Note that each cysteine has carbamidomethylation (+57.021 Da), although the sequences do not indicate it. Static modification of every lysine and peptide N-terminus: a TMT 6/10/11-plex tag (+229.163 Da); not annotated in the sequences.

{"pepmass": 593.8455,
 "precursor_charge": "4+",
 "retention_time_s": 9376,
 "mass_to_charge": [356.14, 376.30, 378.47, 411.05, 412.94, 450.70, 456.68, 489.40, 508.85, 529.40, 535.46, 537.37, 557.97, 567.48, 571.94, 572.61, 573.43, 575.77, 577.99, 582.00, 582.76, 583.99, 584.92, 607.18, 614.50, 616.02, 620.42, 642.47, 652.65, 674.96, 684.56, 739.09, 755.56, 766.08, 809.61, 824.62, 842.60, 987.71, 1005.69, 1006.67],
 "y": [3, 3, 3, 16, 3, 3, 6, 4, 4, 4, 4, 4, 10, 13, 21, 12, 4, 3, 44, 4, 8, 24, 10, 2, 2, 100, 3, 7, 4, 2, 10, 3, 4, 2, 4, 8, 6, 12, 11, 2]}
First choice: ADLILSYHPPIFRPM[+15.9949]K
How sure: 0.99
PTMs: oxidation on M15
Elemental formula: C106[13C]8H180N24[15N]2O26S
Mass error: +1.6 ppm
Matched intensity: 68%
Organism: Homo sapiens
Neutral mass: 2371.353 Da
Marked peaks: 376.30 [y1]; 567.48 [y7 2+]; 616.02 [y8 2+]; 411.05 [y8 3+]; 684.56 [y9 2+]; 766.08 [y10 2+]; 809.61 [y11 2+]; 577.99 [y12 3+]; 529.40 [b3]; 642.47 [b4]; 755.56 [b5]; 842.60 [b6]; 1005.69 [b7]; 571.94 [b8 2+]; 824.62 [b6-H2O]; 987.71 [b7-H2O]; 1006.67 [b7 isotope]

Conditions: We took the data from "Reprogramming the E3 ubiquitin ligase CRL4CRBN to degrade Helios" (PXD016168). Sample origin: Homo sapiens. The sample: run type: fraction series; strain: Jurkat; material: cells; health: T-cell acute lymphoblastic leukemia cell line; time: 4 hours; tmt channels: vehicle (DMSO) x3, ALV1 1 µM, ALV2 1 µM; fraction: 18. Digestion was done with trypsin. MS instrument: Orbitrap Fusion Lumos | fragmentation: CID. Fragment m/z values are accurate only to about 0.5.